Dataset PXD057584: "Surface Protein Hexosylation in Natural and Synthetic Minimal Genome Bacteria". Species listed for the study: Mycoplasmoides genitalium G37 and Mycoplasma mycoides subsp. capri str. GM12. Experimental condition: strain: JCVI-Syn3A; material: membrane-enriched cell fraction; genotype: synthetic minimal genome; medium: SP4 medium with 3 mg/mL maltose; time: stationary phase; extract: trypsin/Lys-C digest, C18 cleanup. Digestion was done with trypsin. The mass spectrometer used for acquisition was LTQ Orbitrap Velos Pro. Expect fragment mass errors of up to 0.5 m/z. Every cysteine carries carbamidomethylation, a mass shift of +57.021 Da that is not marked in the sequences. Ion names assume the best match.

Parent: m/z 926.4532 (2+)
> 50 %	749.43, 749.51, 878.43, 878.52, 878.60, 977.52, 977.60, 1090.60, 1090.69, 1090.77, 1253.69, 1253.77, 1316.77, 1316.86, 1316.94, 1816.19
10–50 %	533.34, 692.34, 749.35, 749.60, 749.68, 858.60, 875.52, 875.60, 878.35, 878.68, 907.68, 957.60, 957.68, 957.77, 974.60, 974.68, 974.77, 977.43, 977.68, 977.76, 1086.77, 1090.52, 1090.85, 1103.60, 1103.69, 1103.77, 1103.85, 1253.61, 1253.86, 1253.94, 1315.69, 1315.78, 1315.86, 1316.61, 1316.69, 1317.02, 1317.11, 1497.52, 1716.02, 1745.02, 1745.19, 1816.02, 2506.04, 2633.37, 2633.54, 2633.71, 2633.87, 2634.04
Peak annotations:
mz,ion
692.34,y8
749.43,y9 +G
878.52,y10 +E
977.60,y11 +V
1090.69,y12 +L
1253.69,y13 +Y
875.60,b7
974.68,b8 +V
1103.77,b9 +E
858.60,b7-17
957.68,b8-17
1086.77,b9-17
Proposed sequence: EINELYLVEGDSAGGSAK, 90%
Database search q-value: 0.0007
Order taken from the database: E1-L5, D11-K18